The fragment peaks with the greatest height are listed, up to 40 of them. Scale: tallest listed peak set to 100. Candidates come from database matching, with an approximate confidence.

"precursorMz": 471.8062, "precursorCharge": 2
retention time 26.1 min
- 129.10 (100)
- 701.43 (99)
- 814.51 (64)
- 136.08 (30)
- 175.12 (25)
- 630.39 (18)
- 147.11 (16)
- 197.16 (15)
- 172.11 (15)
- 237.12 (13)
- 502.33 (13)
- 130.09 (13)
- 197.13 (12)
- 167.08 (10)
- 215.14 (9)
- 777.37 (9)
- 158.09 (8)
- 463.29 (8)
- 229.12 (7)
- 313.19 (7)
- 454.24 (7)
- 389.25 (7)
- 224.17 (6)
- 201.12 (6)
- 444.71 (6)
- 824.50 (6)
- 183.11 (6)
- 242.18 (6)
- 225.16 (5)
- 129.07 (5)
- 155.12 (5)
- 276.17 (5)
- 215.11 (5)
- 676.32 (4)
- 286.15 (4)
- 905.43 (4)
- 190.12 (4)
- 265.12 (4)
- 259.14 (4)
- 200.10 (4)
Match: KLAQLITR (confidence 0.50) or KLAQIITR (confidence 0.50)
These differ only by I and L, which have the same mass.
Measured neutral mass: 941.598 Da
Ions assigned for the leading candidate:
158.09,y1-NH3
172.11,int AQ-CO
175.12,y1
197.13,int IT-H2O
200.10,int AQ
215.14,int IT
224.17,b2-H2O
225.16,b2-NH3
242.18,b2
259.14,y2-NH3
276.17,y2
313.19,int LAQ
389.25,y3
463.29,precursor-NH3^2
502.33,y4
630.39,y5
701.43,y6
814.51,y7

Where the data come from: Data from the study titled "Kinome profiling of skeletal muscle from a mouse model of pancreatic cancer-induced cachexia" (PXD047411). Sample organism: Mus musculus. The study examines how pancreatic cancer-induced cachexia changes the active kinome of skeletal muscle. Mice received orthotopic pancreatic cancer cells or a sham surgery. Quadriceps muscle was collected when tumour-bearing mice showed cachexia and was profiled by kinase inhibitor bead enrichment and LC-MS/MS. Recorded for this sample: strain: C57BL/6J; material: quadriceps muscle; extract: multiplexed kinase inhibitor bead enrichment. Enzyme used for proteolysis: trypsin. Instrument used: Q Exactive HF. Fragmentation used: HCD.